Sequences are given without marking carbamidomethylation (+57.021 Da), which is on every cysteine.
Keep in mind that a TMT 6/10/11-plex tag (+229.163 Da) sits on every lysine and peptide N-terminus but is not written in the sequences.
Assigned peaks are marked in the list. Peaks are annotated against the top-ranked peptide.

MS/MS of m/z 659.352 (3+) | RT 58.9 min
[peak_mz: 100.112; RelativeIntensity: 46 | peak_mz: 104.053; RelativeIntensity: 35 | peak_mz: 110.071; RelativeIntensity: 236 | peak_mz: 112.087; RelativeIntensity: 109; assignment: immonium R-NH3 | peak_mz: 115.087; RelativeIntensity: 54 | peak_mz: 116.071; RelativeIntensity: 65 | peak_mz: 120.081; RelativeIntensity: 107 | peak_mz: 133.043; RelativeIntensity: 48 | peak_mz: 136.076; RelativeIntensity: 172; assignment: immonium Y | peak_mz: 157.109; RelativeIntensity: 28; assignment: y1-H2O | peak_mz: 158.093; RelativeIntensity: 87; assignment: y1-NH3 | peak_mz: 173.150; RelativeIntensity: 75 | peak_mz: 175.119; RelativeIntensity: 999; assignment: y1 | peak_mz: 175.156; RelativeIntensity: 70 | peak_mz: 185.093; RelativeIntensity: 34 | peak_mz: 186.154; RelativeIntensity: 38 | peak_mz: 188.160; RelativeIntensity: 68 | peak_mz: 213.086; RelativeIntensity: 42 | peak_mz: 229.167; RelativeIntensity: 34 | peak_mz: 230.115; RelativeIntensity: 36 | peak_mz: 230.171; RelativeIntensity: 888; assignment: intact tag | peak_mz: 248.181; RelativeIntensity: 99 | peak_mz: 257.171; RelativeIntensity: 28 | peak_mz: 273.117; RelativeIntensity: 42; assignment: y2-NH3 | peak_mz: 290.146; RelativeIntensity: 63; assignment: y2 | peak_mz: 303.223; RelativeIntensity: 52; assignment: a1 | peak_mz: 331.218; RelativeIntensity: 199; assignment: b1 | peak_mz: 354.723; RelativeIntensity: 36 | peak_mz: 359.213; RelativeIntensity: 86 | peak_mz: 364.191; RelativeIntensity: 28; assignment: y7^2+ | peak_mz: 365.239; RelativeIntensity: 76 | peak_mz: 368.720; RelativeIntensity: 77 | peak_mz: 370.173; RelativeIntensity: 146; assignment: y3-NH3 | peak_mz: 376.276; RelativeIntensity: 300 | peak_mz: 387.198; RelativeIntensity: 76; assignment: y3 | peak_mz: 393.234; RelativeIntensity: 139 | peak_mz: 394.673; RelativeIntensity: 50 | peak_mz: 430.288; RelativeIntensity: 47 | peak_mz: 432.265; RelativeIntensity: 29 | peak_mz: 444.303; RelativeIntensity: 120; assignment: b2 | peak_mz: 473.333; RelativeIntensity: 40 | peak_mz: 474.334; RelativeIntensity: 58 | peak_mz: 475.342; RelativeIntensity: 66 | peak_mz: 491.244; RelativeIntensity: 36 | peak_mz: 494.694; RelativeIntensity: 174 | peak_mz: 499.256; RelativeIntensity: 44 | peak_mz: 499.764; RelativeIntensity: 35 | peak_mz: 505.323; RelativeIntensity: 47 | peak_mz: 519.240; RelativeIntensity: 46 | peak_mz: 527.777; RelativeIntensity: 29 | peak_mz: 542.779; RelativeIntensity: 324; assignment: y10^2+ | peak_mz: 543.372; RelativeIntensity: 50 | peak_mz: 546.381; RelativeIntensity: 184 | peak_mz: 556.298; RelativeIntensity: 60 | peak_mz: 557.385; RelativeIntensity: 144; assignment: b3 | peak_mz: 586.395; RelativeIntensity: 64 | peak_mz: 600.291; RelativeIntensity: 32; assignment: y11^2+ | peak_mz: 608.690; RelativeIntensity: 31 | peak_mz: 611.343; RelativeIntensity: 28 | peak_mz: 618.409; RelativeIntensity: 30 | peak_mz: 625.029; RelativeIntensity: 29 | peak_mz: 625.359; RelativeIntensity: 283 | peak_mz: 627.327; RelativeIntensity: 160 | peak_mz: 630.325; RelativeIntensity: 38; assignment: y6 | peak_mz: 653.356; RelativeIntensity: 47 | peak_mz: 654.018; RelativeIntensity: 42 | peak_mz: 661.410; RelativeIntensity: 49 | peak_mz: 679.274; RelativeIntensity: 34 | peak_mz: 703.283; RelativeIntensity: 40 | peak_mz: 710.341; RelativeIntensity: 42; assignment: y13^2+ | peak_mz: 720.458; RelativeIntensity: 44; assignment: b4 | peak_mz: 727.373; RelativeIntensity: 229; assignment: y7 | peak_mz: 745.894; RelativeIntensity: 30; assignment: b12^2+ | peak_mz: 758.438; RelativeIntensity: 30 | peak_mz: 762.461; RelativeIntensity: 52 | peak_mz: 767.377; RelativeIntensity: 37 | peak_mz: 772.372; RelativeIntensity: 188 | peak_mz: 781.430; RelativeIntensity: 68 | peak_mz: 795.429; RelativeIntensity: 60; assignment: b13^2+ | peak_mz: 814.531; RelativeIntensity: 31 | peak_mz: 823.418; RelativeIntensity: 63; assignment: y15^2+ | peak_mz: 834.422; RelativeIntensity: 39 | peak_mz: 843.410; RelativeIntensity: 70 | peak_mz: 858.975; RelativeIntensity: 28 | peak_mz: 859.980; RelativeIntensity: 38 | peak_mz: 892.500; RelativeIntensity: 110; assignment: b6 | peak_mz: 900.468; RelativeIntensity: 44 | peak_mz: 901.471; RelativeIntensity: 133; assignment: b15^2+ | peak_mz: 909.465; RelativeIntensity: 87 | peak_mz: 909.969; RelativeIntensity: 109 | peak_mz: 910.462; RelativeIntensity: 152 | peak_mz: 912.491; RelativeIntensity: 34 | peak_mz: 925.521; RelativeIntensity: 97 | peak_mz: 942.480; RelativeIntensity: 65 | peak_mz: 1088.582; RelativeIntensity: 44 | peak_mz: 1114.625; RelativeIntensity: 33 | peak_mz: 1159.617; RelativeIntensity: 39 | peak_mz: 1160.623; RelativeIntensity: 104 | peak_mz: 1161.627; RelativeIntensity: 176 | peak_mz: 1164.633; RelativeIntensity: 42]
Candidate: TLIYGN[Deamidated]SNRPSGVPDR
Probability: 60%
Could also be: TIIYGN[Deamidated]SNRPSGVPDR, 40%
These differ only by I and L, which have the same mass.
Neutral mass: 1975.034 Da

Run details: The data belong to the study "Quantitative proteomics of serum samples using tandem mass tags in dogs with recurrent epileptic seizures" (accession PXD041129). The origin of the sample is Canis lupus. Experimental condition: material: serum. Digestion of the proteins employed trypsin. Instrument | Q Exactive.